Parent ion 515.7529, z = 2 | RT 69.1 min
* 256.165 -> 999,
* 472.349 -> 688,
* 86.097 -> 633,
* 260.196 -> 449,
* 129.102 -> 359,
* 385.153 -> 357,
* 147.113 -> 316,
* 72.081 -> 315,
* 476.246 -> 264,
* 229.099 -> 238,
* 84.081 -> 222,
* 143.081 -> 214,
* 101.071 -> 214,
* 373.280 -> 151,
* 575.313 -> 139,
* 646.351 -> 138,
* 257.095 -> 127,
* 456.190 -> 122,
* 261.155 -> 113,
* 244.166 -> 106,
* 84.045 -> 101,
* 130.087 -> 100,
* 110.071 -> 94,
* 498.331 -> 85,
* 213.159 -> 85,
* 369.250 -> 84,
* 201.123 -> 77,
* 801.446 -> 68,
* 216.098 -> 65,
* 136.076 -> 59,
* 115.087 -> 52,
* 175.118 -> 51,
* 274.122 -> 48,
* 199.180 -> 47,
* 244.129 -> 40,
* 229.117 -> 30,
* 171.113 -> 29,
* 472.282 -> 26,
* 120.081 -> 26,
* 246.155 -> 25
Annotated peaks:
* 147.113 = y1 +K
* 261.155 = y2 +N
* 476.246 = y4 +SQ
* 575.313 = y5 +V
* 646.351 = y6 +A
* 257.095 = b2 +C[Pyro-carbamidomethyl]I
* 385.153 = b3 +Q
* 456.190 = b4 +A
* 129.102 = y1-H2O
* 130.087 = y1-NH3
* 244.129 = y2-NH3
* 229.099 = a2
* 72.081 = immonium V
* 84.045 = immonium Q-NH3
* 84.081 = immonium K-NH3
* 86.097 = immonium L/I
* 101.071 = immonium Q
Proposed peptides:
* C[Pyro-carbamidomethyl]IQAVSQNK (75%)

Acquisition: Digestion was done with trypsin. Measured on Q Exactive Plus.